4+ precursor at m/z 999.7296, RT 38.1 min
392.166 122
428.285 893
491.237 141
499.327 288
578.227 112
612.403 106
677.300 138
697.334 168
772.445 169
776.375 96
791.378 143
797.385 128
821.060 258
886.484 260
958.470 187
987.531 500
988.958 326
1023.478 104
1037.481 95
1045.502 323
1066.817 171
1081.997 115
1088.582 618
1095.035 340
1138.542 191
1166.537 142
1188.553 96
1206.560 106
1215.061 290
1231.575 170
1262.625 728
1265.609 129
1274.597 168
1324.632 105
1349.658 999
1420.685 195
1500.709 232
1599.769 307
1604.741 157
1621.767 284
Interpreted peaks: 1349.658 y12, 428.285 y4, 1262.625 y11, 1088.582 y10, 987.531 y9, 499.327 y5, 1621.767 y15, 886.484 y8, 1420.685 y13, 1138.542 b20++, 1231.575 b22++, 772.445 y7, 1604.741 y15-NH3, 1166.537 b31+++, 491.237 int PM[+15.9949]FV, 677.300 b6, 392.166 int PM[+15.9949]F, 1081.997 b19++, 578.227 b5, 612.403 y6, 776.375 b7, 1037.481 b28+++
Ranked matches:
#1 DAPM[+15.9949]FVVGVNEHEYKSDLDIVSNASC[+71.0371]TTNC[+57.0215]LAPLAK: low
Measured neutral mass: 3994.889 Da

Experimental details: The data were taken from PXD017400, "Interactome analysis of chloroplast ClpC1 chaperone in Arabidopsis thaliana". This sample is of Arabidopsis thaliana origin. Proteolytic enzyme: trypsin. Instrument = Q Exactive.